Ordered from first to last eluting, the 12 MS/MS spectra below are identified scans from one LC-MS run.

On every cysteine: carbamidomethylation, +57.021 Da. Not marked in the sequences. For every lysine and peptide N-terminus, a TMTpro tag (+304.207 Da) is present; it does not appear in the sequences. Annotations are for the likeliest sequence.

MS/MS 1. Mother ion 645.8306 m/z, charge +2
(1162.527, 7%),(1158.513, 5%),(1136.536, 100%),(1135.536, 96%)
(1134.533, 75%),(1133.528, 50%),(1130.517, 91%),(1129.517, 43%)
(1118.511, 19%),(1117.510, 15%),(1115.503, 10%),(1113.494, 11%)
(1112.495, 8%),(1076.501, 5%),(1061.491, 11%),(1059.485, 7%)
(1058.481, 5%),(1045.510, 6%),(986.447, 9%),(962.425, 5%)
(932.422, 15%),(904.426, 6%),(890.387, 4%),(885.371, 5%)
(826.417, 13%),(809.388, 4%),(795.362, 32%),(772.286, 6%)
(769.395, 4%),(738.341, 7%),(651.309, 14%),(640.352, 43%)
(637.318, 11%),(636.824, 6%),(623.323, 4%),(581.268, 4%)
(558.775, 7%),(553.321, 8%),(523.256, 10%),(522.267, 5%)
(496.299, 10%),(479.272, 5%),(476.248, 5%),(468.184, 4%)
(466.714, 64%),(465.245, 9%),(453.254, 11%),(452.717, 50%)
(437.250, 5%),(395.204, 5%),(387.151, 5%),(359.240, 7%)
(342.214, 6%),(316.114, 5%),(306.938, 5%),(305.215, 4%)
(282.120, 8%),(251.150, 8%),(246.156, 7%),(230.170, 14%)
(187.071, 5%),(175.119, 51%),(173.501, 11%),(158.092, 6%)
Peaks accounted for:
- y1, 175.119
- y2, 246.156
- y3, 359.240
- y4, 496.299
- y5, 553.321
- y6, 640.352
- y7, 769.395
- y8, 826.417
- b1, 465.245
- b2, 522.267
- b3, 651.309
- b4, 738.341
- b5, 795.362
- b6, 932.422
- b6++, 466.714
- b7, 1045.510
- b7++, 523.256
- b8++, 558.775
- y1-NH3, 158.092
- y3-NH3, 342.214
- y4-NH3, 479.272
- y8-NH3, 809.388
- a1, 437.250
- a6, 904.426
- prec-H2O++, 636.824
- prec-NH3++, 637.318
- int(SGH), 282.120
- int(SGHL), 395.204
- whole tag, 305.215
Candidate peptides:
- CGESGHLAR	near certain, 99%

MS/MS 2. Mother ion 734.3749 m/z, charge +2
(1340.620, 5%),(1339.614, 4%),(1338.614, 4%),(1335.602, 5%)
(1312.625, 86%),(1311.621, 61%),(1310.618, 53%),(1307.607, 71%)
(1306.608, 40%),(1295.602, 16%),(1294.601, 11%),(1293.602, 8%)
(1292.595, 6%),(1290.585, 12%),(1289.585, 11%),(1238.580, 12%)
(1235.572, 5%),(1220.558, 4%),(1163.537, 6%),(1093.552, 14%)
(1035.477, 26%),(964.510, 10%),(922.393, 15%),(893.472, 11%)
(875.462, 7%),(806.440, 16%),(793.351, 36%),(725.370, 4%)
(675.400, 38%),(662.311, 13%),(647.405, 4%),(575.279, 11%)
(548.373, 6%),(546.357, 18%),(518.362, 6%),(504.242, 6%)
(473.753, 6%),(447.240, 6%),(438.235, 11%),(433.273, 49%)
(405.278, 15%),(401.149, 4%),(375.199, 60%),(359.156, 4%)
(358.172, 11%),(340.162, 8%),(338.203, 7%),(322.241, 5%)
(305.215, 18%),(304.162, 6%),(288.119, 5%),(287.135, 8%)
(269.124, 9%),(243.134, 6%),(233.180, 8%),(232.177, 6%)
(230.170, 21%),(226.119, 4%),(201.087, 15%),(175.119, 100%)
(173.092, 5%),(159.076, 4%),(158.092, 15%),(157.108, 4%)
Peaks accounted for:
- y1, 175.119
- y2, 304.162
- y3, 375.199
- y4, 504.242
- y5, 575.279
- y6, 662.311
- y7, 793.351
- y8, 922.393
- y9, 1035.477
- b1, 433.273
- b2, 546.357
- b3, 675.400
- b4, 806.440
- b5, 893.472
- b6, 964.510
- b7, 1093.552
- y1-H2O, 157.108
- y1-NH3, 158.092
- y2-NH3, 287.135
- y3-NH3, 358.172
- b5-H2O, 875.462
- a1, 405.278
- a2, 518.362
- a3, 647.405
- prec-H2O++, 725.370
- int(SA), 159.076
- int(AE-CO), 173.092
- int(AE), 201.087
- int(LE), 243.134
- int(SAE), 288.119
- int(SAEA), 359.156
- whole tag, 305.215
Candidate peptides:
- QLEMSAEAER	near certain, 99%

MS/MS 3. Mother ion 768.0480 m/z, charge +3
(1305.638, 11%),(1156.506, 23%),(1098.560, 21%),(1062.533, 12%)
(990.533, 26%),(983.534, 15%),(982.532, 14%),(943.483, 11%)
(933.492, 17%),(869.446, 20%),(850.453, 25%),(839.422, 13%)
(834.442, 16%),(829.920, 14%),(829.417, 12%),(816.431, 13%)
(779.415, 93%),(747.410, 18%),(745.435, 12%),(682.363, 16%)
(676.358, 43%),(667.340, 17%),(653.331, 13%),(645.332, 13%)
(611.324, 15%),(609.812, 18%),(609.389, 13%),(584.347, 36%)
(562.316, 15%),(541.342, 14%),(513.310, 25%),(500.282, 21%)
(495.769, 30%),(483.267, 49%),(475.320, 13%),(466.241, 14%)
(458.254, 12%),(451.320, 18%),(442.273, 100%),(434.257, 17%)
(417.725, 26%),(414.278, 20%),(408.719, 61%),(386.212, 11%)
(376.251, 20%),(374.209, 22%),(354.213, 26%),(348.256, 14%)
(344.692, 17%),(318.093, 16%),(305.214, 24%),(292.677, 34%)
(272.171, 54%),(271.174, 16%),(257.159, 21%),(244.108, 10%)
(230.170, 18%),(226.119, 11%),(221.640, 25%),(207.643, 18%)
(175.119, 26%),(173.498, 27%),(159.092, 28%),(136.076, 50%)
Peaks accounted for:
- y1, 175.119
- y4, 386.212
- y5, 483.267
- y7, 611.324
- y8, 682.363
- y9, 779.415
- y10, 850.453
- b1, 442.273
- b1++, 221.640
- b2, 513.310
- b2++, 257.159
- b3, 584.347
- b3++, 292.677
- b4, 747.410
- b4++, 374.209
- b5, 834.442
- b5++, 417.725
- b7, 990.533
- b7++, 495.769
- b9++, 653.331
- y5-NH3, 466.241
- y11-CH4SO, 933.492
- y12-CH4SO, 1062.533
- y14-CH4SO, 1305.638
- b5-H2O, 816.431
- b5-H2O++, 408.719
- b6-H2O++, 458.254
- a1, 414.278
- int(PAG), 226.119
- int(GW), 244.108
- imm. Y, 136.076
- imm. W, 159.092
- whole tag, 305.214
Candidate peptides:
- HAAYSVGWEM[Oxidation]APAGAPGPGR	near certain, 99%

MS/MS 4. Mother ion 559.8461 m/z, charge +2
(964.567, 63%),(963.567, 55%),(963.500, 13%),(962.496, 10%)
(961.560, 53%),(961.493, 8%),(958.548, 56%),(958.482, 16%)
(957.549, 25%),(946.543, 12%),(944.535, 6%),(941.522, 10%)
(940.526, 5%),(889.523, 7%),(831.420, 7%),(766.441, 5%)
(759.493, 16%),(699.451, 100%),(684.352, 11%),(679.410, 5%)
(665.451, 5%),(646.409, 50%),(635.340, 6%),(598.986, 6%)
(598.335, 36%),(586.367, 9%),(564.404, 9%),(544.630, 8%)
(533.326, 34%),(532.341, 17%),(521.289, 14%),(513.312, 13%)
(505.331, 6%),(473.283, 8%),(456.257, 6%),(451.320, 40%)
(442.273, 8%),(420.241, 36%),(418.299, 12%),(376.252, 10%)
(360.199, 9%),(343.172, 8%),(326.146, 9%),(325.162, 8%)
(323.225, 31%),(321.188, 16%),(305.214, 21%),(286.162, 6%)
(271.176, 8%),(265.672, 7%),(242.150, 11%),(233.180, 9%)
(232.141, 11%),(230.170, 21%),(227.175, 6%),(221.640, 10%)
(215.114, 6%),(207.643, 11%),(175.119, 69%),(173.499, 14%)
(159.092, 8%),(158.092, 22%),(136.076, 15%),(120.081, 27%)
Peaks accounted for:
- y1, 175.119
- y2, 232.141
- y3, 360.199
- y4, 473.283
- y5, 586.367
- y6, 699.451
- b1, 420.241
- b2, 533.326
- b3, 646.409
- b4, 759.493
- y1-NH3, 158.092
- y2-NH3, 215.114
- y3-NH3, 343.172
- y4-NH3, 456.257
- a2, 505.331
- whole tag, 305.214
Candidate peptides:
- DILLQGR	near certain, 99%

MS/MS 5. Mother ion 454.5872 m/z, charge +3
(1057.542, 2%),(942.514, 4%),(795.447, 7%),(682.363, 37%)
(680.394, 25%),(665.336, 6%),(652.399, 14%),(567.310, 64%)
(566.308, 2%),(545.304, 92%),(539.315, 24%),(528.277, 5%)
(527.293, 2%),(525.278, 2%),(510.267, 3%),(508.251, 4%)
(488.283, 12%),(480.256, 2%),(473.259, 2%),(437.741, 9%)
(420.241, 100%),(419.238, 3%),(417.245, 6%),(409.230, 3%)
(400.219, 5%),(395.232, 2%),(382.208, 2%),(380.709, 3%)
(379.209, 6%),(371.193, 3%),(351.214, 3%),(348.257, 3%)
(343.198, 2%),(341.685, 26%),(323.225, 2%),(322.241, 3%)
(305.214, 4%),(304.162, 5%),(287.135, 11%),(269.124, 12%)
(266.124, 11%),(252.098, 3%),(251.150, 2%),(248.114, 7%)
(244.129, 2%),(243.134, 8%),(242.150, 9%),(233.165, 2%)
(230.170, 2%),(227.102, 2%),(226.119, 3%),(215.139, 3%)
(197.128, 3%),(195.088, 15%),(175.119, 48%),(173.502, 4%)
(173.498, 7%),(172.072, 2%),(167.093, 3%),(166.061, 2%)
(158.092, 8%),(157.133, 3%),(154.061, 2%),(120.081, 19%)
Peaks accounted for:
- y1, 175.119
- y2, 304.162
- y3, 417.245
- y4, 488.283
- y5, 545.304
- y6, 682.363
- y6++, 341.685
- y7, 795.447
- y8, 942.514
- b1, 420.241
- b2, 567.310
- b3, 680.394
- b4++, 409.230
- b5++, 437.741
- b6++, 473.259
- y1-NH3, 158.092
- y2-NH3, 287.135
- y3-NH3, 400.219
- y5-H2O, 527.293
- y5-NH3, 528.277
- y6-NH3, 665.336
- a2, 539.315
- a3, 652.399
- int(HG-CO), 167.093
- int(HG), 195.088
- int(LE-CO), 215.139
- int(GAL), 242.150
- int(LE), 243.134
- int(LH), 251.150
- int(HGA), 266.124
- int(GALE), 371.193
- int(LHGA), 379.209
- imm. F, 120.081
- whole tag, 305.214
Candidate peptides:
- DFLHGALER	near certain, 99%

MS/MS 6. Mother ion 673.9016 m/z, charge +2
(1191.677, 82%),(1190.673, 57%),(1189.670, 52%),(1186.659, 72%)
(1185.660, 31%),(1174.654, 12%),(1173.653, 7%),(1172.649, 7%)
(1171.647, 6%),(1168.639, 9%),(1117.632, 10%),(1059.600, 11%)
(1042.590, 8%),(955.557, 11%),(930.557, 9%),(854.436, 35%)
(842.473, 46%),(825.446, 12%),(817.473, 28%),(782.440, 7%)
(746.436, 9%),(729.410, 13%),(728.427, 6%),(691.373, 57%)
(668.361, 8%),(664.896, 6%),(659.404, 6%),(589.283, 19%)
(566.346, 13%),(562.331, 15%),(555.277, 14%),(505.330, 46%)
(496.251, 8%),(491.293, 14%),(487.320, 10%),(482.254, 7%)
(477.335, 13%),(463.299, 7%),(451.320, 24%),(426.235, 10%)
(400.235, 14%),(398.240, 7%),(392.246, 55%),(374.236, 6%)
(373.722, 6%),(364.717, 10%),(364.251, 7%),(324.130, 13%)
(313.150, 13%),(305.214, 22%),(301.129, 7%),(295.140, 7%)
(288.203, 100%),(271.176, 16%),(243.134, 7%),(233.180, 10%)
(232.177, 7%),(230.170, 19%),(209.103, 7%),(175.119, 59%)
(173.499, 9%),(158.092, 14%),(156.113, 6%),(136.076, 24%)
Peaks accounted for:
- y1, 175.119
- y2, 288.203
- y8, 842.473
- y9, 955.557
- b1, 392.246
- b2, 505.330
- b4, 659.404
- b5, 746.436
- b6, 817.473
- b7, 930.557
- b8, 1059.600
- y1-NH3, 158.092
- y2-NH3, 271.176
- y8-NH3, 825.446
- b2-H2O, 487.320
- b5-H2O, 728.427
- a1, 364.251
- a2, 477.335
- prec-H2O++, 664.896
- int(PGSA), 313.150
- int(PGSAL), 426.235
- int(PGSALE), 555.277
- whole tag, 305.214
Candidate peptides:
- SLPGSALELR	near certain, 99%

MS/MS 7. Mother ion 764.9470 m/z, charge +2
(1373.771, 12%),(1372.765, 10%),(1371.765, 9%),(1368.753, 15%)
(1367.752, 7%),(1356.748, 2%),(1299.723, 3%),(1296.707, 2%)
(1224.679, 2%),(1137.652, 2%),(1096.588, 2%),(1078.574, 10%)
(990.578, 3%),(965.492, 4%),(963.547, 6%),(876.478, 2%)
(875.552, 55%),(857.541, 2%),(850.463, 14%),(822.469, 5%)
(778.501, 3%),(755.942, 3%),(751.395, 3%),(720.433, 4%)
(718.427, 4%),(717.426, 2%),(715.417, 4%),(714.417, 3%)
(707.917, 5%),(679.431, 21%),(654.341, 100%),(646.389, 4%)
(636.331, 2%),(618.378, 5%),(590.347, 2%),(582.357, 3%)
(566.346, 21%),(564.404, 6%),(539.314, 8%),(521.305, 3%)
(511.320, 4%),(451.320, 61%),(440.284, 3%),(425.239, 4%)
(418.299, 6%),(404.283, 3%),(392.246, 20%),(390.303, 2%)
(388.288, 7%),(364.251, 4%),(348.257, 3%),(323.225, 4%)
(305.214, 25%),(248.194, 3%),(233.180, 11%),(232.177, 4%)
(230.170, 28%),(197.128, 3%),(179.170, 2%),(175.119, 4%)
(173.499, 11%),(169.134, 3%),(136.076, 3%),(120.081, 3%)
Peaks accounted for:
- y1, 451.320
- y2, 566.346
- y3, 679.431
- y4, 778.501
- y5, 875.552
- y6, 990.578
- y7, 1137.652
- b1, 392.246
- b2, 539.314
- b3, 654.341
- b4, 751.395
- b5, 850.463
- b6, 963.547
- b7, 1078.574
- y5-H2O, 857.541
- b2-H2O, 521.305
- b3-H2O, 636.331
- a1, 364.251
- a2, 511.320
- a5, 822.469
- prec-H2O++, 755.942
- int(PV-CO), 169.134
- int(PV), 197.128
- int(DPVL), 425.239
- imm. F, 120.081
- whole tag, 305.214
Candidate peptides:
- SFDPVLDK	near certain, 99%

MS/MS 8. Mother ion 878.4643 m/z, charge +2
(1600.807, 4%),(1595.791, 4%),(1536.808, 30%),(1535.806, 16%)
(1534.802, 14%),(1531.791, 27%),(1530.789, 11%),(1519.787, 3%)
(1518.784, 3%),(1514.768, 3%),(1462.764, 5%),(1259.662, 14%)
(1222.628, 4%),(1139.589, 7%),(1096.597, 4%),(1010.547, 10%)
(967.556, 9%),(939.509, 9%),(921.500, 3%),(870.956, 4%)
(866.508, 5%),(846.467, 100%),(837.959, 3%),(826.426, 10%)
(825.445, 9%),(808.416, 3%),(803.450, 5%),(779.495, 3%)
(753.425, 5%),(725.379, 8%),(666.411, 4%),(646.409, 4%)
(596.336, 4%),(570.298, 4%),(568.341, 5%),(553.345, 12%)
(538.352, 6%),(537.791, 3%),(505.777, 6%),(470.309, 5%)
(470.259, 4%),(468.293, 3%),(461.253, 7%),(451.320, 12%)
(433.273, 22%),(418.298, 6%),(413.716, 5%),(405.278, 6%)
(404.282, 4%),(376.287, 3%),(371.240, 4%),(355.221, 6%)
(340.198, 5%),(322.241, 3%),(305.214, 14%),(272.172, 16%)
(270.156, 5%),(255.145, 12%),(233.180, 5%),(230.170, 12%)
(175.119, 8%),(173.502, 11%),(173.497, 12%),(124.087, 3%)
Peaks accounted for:
- y1, 175.119
- y2, 272.172
- y3, 371.240
- y4, 470.309
- b1, 433.273
- b2, 596.336
- b3, 725.379
- b4, 826.426
- b5, 939.509
- b6, 1010.547
- b7, 1139.589
- y2-NH3, 255.145
- y5-CH4SO, 553.345
- y7-CH4SO, 753.425
- y8-CH4SO, 866.508
- y9-CH4SO, 967.556
- y10-CH4SO, 1096.597
- y11-CH4SO, 1259.662
- b4-H2O, 808.416
- b5-H2O, 921.500
- b8-CH4SO, 1222.628
- a1, 405.278
- a2, 568.341
- prec-CH4SO++, 846.467
- whole tag, 305.214
Candidate peptides:
- QYETLAEM[Oxidation]VVPR	near certain, 99%

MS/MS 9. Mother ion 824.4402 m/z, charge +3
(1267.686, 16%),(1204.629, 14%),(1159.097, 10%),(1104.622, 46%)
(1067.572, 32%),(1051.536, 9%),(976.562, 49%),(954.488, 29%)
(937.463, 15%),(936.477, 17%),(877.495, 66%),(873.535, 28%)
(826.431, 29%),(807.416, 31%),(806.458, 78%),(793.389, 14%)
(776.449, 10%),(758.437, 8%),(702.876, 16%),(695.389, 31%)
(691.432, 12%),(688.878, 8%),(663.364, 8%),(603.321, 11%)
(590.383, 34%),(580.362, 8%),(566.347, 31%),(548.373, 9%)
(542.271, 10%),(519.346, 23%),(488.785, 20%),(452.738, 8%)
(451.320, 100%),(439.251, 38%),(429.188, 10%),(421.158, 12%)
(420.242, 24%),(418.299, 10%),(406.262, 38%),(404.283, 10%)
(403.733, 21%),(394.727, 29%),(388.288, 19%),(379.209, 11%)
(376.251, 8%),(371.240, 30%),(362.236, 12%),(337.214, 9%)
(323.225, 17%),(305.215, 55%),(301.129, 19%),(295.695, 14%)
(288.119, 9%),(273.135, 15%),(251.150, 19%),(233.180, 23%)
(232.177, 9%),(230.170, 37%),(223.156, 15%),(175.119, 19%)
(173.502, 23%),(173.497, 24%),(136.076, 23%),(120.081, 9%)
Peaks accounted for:
- y1, 451.320
- y2, 566.347
- y3, 695.389
- y4, 826.431
- y5, 954.488
- y6, 1067.572
- y7, 1204.629
- b1, 406.262
- b2, 519.346
- b3, 590.383
- b4, 691.432
- b5, 806.458
- b6, 877.495
- b7, 976.562
- b8, 1104.622
- b9, 1267.686
- b10++, 702.876
- y5-H2O, 936.477
- y5-NH3, 937.463
- int(HL-CO), 223.156
- int(HL), 251.150
- int(YH-CO), 273.135
- int(ATD), 288.119
- int(YH), 301.129
- int(HLQ), 379.209
- int(QYH), 429.188
- int(QYHL), 542.271
- imm. Y, 136.076
- whole tag, 305.215
Candidate peptides:
- TLATDAVQYHLQMEDK	near certain, 99%

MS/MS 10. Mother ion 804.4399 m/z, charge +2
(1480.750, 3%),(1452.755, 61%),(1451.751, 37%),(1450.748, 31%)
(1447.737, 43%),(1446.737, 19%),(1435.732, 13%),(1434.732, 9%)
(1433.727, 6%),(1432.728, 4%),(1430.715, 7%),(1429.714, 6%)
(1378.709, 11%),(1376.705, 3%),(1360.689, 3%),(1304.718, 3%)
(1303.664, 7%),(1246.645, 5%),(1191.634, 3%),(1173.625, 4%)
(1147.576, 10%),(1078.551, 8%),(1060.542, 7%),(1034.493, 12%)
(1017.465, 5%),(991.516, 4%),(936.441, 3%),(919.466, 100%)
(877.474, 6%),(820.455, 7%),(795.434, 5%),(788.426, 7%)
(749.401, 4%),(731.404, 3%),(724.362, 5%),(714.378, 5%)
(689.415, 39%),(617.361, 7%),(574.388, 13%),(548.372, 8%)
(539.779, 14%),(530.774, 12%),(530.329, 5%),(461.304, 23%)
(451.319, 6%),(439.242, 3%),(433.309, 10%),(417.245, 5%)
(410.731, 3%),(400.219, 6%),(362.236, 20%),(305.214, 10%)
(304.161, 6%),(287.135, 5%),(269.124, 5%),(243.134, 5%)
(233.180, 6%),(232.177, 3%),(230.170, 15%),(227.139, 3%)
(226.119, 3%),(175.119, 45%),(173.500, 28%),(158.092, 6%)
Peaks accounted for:
- y1, 175.119
- y2, 304.161
- y3, 417.245
- y4, 530.329
- y5, 617.361
- y6, 731.404
- y7, 788.426
- y8, 919.466
- y9, 1034.493
- y10, 1147.576
- y11, 1246.645
- b1, 362.236
- b2, 461.304
- b3, 574.388
- b4, 689.415
- b5, 820.455
- b6, 877.474
- b7, 991.516
- b8, 1078.551
- b9, 1191.634
- b10, 1304.718
- y1-NH3, 158.092
- y2-NH3, 287.135
- y3-NH3, 400.219
- y6-NH3, 714.378
- y9-NH3, 1017.465
- b8-H2O, 1060.542
- b9-H2O, 1173.625
- a2, 433.309
- prec-H2O++, 795.434
- int(IE), 243.134
- whole tag, 305.214
Candidate peptides:
- GVIDMGNSLIER	near certain, 99%

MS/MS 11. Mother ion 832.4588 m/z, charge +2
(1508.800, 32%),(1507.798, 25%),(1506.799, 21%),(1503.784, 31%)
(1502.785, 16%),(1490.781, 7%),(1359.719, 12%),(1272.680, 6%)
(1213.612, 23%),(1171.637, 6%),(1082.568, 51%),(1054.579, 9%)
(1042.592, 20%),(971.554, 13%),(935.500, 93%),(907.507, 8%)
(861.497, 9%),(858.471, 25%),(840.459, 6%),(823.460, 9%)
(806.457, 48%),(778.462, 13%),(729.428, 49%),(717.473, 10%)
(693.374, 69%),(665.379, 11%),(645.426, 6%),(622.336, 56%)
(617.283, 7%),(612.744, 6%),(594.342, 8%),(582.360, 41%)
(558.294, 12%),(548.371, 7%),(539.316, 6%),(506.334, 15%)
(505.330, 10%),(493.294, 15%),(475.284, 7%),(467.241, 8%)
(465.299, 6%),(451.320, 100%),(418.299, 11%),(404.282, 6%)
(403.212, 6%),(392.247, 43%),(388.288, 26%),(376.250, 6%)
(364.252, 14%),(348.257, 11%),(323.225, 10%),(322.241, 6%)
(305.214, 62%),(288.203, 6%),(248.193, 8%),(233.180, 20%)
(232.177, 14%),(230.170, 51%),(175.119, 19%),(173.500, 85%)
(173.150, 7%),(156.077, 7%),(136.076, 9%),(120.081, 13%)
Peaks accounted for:
- y1, 451.320
- y2, 582.360
- y3, 729.428
- y4, 858.471
- y5, 971.554
- y6, 1042.592
- y7, 1171.637
- y8, 1272.680
- b1, 392.247
- b2, 493.294
- b3, 622.336
- b4, 693.374
- b5, 806.457
- b6, 935.500
- b7, 1082.568
- b8, 1213.612
- y4-H2O, 840.459
- b2-H2O, 475.284
- a1, 364.252
- a2, 465.299
- a3, 594.342
- a4, 665.379
- a5, 778.462
- a6, 907.507
- a7, 1054.579
- prec-H2O++, 823.460
- imm. F, 120.081
- whole tag, 305.214
Candidate peptides:
- STEALEFMK	very likely, 90%

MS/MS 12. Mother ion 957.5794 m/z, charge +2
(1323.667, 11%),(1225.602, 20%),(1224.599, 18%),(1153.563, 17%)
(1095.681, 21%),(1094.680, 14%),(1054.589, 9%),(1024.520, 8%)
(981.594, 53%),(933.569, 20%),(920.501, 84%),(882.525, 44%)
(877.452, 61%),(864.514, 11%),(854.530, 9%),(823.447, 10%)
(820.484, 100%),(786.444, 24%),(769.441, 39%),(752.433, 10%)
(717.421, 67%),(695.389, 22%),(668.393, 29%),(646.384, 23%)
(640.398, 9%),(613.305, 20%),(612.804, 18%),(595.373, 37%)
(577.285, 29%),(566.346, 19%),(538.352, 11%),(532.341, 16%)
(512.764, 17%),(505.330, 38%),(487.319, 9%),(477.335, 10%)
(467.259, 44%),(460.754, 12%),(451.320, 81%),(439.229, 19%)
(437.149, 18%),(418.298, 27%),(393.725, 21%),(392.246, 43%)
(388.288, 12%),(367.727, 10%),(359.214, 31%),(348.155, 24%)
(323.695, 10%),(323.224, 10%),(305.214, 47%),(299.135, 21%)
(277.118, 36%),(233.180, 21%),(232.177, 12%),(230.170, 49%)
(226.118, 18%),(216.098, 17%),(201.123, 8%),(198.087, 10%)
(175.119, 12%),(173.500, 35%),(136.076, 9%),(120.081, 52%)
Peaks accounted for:
- y1, 451.320
- y2, 538.352
- y3, 595.373
- y5, 820.484
- y6, 933.569
- b1, 392.246
- b2, 505.330
- b3, 668.393
- b4, 769.441
- b5, 882.525
- b6, 981.594
- b7, 1094.680
- b2-H2O, 487.319
- b5-H2O, 864.514
- a2, 477.335
- a3, 640.398
- a5, 854.530
- imm. Y, 136.076
- whole tag, 305.214
Candidate peptides:
- SLYTLVLPQGSK	near certain, 99%
Likely co-fragmented peptide: INNACFEAVVVTNTIPQEDK (3+), giving b2 532.341, y2 566.346, b3 646.384, y3 695.389, b4 717.421, y4 823.447, b5 877.452, y5 920.501, b6 1024.520, b7 1153.563, b8 1224.599, b9 1323.667

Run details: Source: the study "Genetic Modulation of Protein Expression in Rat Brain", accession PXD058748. The sample comes from Rattus norvegicus. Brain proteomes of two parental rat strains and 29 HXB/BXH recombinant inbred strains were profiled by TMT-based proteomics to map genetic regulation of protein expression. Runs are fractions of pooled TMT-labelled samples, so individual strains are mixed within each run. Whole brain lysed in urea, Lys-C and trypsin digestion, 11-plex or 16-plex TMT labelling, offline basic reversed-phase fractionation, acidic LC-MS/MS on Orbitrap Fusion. Sample conditions: material: whole brain. Digestion of the proteins employed trypsin. Instrument: Orbitrap Fusion, HCD.